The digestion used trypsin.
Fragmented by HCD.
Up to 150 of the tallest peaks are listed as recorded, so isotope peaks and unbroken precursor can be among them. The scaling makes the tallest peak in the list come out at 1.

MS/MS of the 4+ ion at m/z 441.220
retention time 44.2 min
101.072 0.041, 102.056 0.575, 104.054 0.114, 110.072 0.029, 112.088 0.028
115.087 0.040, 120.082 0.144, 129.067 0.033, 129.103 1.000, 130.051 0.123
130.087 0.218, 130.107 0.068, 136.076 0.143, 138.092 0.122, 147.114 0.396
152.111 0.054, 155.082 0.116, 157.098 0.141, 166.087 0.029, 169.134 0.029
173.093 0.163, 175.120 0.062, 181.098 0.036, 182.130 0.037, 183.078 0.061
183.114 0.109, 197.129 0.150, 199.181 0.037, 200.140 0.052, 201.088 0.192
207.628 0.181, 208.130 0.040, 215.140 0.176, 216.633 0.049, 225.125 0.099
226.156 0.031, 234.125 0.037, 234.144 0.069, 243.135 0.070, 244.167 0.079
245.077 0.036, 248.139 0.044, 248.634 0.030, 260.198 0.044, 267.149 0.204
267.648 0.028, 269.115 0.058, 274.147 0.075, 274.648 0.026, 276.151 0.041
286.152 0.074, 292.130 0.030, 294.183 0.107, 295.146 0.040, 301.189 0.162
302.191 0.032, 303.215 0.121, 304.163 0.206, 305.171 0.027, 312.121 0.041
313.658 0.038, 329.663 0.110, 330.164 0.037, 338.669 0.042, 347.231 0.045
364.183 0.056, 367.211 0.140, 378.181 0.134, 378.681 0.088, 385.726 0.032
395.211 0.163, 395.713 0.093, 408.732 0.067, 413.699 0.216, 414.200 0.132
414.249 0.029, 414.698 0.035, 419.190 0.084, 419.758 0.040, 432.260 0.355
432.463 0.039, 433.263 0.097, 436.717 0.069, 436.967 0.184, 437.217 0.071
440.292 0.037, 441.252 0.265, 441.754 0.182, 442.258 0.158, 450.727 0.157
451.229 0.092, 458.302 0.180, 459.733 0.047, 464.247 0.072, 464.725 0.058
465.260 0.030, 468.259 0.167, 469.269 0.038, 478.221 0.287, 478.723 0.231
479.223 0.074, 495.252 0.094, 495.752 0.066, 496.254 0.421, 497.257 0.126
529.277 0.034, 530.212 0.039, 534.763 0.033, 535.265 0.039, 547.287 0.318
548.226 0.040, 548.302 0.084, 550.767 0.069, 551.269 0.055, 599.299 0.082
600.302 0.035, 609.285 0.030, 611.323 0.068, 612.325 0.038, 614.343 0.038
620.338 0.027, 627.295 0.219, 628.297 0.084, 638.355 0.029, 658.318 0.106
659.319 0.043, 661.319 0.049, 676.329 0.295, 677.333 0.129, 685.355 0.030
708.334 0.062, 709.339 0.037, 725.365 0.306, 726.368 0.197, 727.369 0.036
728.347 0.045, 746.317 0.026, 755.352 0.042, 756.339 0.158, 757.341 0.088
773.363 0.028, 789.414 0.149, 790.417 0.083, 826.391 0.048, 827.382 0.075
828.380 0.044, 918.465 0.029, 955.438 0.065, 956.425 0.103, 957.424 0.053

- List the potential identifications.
  QVREMEAELEDERK
Match probability: 99%
Not ruled out: none found

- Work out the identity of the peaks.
  y1-H2O 129.103
imm(E) 102.056
b4-NH3 496.254
y1 147.114
y3 432.260
y4 547.287
y5 676.329
b8-H2O++ 478.221
b8-H2O++ isotope 478.723
b5-NH3 627.295
y1-NH3 130.087
b7-H2O++ 413.699
internal EA 201.088
precursor-NH3++++ 436.967
y3-H2O++ 207.628
internal EL-CO 215.140
internal EA-CO 173.093
y6++ 395.211
b6-NH3 756.339
y7-H2O++ 450.727
y6 789.414
b3-NH3 367.211
b6-H2O++ 378.181
b7-H2O++ isotope 414.200
y5 isotope 677.333
b4-NH3 isotope 497.257
y2 303.215
imm(M) 104.054
y5-H2O++ 329.663
y5-H2O 658.318
b8-NH3 956.425
internal EL-H2O 225.125
y3 isotope 433.263
y8++ 495.252
y6++ isotope 395.713
y7-H2O++ isotope 451.229
b6-NH3 isotope 757.341
b6-H2O++ isotope 378.681
b5-NH3 isotope 628.297
y6 isotope 790.417
b7-NH3 827.382
y4++ 274.147
internal RE 286.152
b8-H2O++ 2nd isotope 479.223
precursor-NH3++++ isotope 437.217
internal EL 243.135
precursor-H2O++++ 436.717
y9-H2O++ 550.767
y1-H2O isotope 130.107
y8++ isotope 495.752
b8-H2O 955.438
internal EA-H2O 183.078
y9-H2O++ isotope 551.269
y2++ 152.111
b8-NH3 isotope 957.424
a2 200.140
y3++ 216.633
b7-H2O 826.391
y7++ 459.733
b7-NH3 isotope 828.380
b4-H2O++ 248.139
y5-H2O isotope 659.319
b6-H2O 755.352
y5++ 338.669
a1 101.072
y3-H2O++ isotope 208.130
b9-H2O++ isotope 535.265
b5-H2O++ 313.658
y5-H2O++ isotope 330.164
internal ED 245.077
b7-H2O++ 2nd isotope 414.698
y4-H2O 529.277
b9-H2O++ 534.763
b4-NH3++ 248.634
y3-H2O 414.249
y7 918.465
imm(R-NH3) 112.088
b6 773.363
y4++ isotope 274.648

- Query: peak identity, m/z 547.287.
  Ion y4 is the peak at m/z 547.287: the last 4 residues (DERK), charge 1+.